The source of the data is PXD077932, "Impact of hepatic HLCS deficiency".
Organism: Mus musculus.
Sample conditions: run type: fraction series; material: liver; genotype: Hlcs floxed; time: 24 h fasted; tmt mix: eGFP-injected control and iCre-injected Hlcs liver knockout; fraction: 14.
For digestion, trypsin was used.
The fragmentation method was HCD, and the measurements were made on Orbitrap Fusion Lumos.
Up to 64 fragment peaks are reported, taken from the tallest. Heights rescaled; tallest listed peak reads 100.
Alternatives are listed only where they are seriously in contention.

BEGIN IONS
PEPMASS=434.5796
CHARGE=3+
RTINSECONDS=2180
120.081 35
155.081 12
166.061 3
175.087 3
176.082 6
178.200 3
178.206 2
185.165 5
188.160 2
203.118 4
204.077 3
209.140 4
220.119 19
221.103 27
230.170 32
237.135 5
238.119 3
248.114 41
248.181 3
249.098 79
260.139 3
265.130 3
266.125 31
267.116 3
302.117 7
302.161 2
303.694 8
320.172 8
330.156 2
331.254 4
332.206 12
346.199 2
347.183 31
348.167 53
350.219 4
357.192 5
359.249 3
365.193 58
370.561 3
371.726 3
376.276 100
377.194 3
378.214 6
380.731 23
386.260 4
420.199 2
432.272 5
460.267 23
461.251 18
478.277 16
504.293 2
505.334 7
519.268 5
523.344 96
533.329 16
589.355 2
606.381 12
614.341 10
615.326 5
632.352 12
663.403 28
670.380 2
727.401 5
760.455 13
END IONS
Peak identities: 120.08 immonium F | 155.08 int. PG | 209.14 int. HV-CO | 230.17 cleaved tag | 237.14 int. HV | 248.11 b2-H2O | 249.10 b2-NH3 | 266.13 b2 | 302.12 int. PGM[Oxidation] | 347.18 b3-H2O | 348.17 b3-NH3 | 350.22 int. HVI | 359.25 y1-NH3 | 365.19 b3 | 376.28 y1 | 460.27 b4-H2O | 461.25 b4-NH3 | 478.28 b4 | 505.33 y2-H2O | 523.34 y2 | 606.38 y3-CH4SO | 614.34 b6-H2O | 615.33 b6-NH3 | 632.35 b6 | 663.40 y4-CH4SO | 670.38 y3 | 727.40 y4 | 760.46 y5-CH4SO
Shortlist:
- QHVIPGM[Oxidation]FK[TMT6plex]: 0.99
Mods: oxidation on M7 and a TMT 6/10/11-plex tag on K9
Elemental formula: C57[13C]4H97N14[15N]O14S
Error: +0.4 ppm
Bond coverage: 7 of 8
Protein match: Cytoplasmic aconitate hydratase (Aco1, P28271)
Location: 602-610
Measured neutral mass: 1300.717 Da
Residues the ladder does not order: Q1-H2